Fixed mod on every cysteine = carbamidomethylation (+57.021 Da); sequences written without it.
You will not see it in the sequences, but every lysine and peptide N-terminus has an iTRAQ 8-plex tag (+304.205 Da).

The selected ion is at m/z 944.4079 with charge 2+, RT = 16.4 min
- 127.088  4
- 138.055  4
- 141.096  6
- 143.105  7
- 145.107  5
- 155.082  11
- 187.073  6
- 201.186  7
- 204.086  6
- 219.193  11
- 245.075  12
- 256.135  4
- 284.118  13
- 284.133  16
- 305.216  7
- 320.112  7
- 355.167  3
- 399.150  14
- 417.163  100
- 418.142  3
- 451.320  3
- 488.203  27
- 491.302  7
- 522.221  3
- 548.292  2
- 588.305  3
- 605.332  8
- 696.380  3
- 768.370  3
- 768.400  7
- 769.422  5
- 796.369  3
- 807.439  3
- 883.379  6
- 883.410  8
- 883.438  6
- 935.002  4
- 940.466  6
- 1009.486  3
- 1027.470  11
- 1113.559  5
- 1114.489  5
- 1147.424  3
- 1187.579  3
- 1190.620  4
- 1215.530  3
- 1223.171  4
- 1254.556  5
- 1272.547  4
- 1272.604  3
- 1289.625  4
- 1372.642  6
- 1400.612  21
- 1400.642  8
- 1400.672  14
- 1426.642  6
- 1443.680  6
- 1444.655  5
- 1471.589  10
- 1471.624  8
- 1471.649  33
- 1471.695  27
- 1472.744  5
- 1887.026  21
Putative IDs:
1. WNYDGSSTGQAPGED | 0.99
Chemical formula: C73[13C]7H114N21[15N]O31
Matched intensity: 49%
Bonds covered: 9 of 14
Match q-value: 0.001
Termini: one end was not made by the enzyme
Peaks accounted for: 417.163 (y4), 488.203 (y5), 1471.695 (b11), 399.150 (y4-H2O), 245.075 (y2-H2O), 155.082 (int PG), 1027.470 (b6), 605.332 (b2), 1400.642 (b10), 320.112 (y3), 768.400 (b3), 305.216 (whole tag), 883.438 (b4), 187.073 (int GE), 1372.642 (a10), 1443.680 (a11), 1114.489 (b7), 1254.556 (b9-H2O), 127.088 (int PG-CO), 1272.604 (b9), 1009.486 (b6-H2O), 588.305 (b2-NH3)

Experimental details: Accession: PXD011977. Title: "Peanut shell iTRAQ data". In terms of species, the sample is from Arachis hypogaea. The enzyme used for digestion was trypsin. For these measurements the instrument was TripleTOF 5600.